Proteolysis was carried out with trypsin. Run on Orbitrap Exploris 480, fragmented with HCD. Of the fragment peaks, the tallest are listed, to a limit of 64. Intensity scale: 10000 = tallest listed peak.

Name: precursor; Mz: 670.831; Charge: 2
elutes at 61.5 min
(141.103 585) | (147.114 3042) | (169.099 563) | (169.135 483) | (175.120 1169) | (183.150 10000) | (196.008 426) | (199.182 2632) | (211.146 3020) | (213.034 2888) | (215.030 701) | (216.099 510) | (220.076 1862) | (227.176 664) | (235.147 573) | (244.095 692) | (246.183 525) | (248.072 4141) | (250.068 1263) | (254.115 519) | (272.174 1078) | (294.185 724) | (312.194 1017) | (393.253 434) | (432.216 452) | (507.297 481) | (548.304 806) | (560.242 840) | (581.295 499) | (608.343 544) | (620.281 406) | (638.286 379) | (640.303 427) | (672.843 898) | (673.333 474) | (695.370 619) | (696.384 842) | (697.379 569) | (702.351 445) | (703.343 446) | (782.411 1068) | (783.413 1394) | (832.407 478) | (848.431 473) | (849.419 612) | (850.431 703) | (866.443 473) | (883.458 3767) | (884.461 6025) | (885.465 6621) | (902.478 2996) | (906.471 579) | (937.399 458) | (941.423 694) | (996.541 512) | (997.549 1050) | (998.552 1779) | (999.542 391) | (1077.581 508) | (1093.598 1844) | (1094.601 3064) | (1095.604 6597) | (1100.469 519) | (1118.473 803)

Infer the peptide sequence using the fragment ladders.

Taking the precursor at m/z 670.831 with its charge of 2+, we get a neutral mass of 1339.647 Da.

From the C-terminus, the y series, with water plus one proton (19.018) as its origin:
y1 147.114: +128.096 = K
y2 246.183: +99.069 = V
y3 393.253: +147.070 = F
y4 507.297: +114.044 = N
y5 608.343: +101.046 = T
y6 695.370: +87.027 = S
y7 782.411: +87.041 = S
y8 883.458: +101.047 = T
y9 996.541: +113.083 = L/I
y10 1093.598: +97.057 = P
How far from the last y ion to MH+? 247.06 = tentatively C(+57.02) + S, order unknown

These steps get as far as (247.06 Da)PLTSSTNFVK, leaving the gaps open. Read L as L or I.

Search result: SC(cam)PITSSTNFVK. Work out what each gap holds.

SC(cam) accounts for the 247.06 gap (calc. 247.063).
Whole peptide: calculated 1339.644 Da, measured 1339.647.

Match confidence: confident
Annotated peaks: 147.114 [y1], 246.183 [y2], 393.253 [y3], 507.297 [y4], 608.343 [y5], 695.370 [y6], 782.411 [y7], 883.458 [y8], 996.541 [y9], 1093.598 [y10], 248.072 [b2], 220.076 [a2], 294.185 [internal-PIT-H2O], 312.194 [internal-PIT]